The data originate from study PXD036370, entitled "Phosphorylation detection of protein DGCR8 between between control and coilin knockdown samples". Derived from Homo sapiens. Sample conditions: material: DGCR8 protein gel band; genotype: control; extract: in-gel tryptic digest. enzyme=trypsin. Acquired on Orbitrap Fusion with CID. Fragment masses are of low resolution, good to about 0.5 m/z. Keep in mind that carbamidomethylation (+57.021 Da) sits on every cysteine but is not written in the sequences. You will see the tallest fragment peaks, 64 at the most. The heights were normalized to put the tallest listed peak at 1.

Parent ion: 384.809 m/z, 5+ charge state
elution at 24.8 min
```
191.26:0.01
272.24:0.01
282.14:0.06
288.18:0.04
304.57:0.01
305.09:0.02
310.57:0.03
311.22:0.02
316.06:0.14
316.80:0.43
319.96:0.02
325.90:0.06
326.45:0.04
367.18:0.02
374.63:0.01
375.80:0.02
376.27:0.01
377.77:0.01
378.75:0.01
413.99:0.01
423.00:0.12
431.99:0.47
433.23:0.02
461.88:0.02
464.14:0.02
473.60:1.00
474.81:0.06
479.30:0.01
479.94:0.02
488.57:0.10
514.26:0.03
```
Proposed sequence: KHDPPLSSIPCLHYKK 60%
Neutral mass: 1919.009 Da
Peak annotations:
* 423.00 = b8-H2O²⁺
* 431.99 = b8²⁺
* 473.60 = y7²⁺
* 488.57 = b9²⁺